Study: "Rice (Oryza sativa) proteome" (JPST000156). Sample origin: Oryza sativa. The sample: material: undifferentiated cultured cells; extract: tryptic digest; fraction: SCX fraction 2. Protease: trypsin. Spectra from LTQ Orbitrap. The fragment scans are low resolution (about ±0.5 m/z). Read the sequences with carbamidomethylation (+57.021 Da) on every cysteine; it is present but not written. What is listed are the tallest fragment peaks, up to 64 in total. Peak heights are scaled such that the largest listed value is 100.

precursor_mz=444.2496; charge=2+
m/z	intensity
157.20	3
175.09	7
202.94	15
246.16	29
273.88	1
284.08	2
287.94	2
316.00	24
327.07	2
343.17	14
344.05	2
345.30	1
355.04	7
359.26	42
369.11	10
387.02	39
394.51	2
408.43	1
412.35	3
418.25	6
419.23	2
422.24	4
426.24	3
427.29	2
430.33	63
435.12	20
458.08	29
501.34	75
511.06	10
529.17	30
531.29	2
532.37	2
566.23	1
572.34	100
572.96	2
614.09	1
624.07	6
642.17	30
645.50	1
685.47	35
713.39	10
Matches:
1. SDIAAAIAR - 99%
Precursor error: -2.9 ppm
Matched intensity: 90%
Cleavages seen: 7 of 8
Observed mass: 886.485 Da
Order not shown by the fragments: S1-D2
Ions assigned: 157.20 = y1-H2O, 202.94 = b2, 246.16 = y2, 316.00 = b3, 343.17 = y7 2+, 359.26 = y3, 369.11 = b4-H2O, 387.02 = b4, 430.33 = y4, 435.12 = precursor-H2O 2+, 458.08 = b5, 501.34 = y5, 511.06 = b6-H2O, 529.17 = b6, 572.34 = y6, 642.17 = b7, 685.47 = y7, 713.39 = b8